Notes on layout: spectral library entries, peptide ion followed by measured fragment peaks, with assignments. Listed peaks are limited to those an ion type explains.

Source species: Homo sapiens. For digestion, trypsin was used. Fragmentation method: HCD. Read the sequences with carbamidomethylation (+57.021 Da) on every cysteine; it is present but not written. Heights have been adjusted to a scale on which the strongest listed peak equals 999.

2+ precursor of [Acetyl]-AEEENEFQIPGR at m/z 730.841
114.056  59 = b(1) / 120.081  43 = imm(F) / 155.083  13 = int(PG) / 158.093  43 = y(1)-NH3 / 175.120  246 = y(1) /
226.083  56 = int(EN-H2O) / 232.142  17 = y(2) / 241.083  162 = int(EE-H2O) / 243.099  49 = b(2) / 244.095  47 = int(EN) /
259.093  144 = int(EE) / 311.184  42 = y(3)-H2O / 312.169  98 = y(3)-NH3 / 329.195  999 = y(3) / 355.126  23 = int(EEN-H2O) /
370.127  47 = int(EEE-H2O) / 372.143  53 = b(3) / 373.141  45 = int(EEN) / 388.137  18 = int(EEE) / 442.280  155 = y(4) /
501.187  20 = b(4) / 553.318  18 = y(5)-NH3 / 570.340  86 = y(5) / 717.409  172 = y(6) / 744.271  154 = b(6) /
846.455  23 = y(7) / 960.497  81 = y(8) / 1089.534  19 = y(9)
Assignment confidence: high, 99%